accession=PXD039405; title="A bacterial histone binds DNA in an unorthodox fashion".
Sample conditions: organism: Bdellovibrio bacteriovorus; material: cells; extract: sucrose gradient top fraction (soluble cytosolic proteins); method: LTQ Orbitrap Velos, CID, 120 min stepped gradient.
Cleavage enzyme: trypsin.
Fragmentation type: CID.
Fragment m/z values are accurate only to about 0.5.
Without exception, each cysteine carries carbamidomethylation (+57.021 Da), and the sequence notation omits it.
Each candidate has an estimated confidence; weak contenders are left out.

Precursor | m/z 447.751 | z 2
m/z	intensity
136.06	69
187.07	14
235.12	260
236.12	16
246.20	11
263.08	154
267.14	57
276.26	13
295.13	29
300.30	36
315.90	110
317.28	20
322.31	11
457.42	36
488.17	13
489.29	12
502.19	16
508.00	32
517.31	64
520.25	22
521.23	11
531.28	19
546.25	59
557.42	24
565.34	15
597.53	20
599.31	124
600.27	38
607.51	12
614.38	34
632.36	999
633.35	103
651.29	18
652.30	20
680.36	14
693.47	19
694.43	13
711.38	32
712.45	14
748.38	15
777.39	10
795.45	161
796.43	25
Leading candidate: VYDTVAVK
ID confidence: 0.95
Could also be: none found
Molecular formula: C41H67N9O13 | Monoisotopic mass: 893.4858 Da | Cleavages seen: 5 of 7 | Observed mass: 893.487 Da | Order taken from the database: T4-V5, A6-V7
Peak assignments:
Y immonium	136.06
a(2)	235.12
b(2)	263.08
y(3)-NH3	300.30
y(3)	317.28
y(5)	517.31
y(6)-H2O	614.38
y(6)	632.36
y(6) isotope	633.35
b(7)	748.38
y(7)	795.45
y(7) isotope	796.43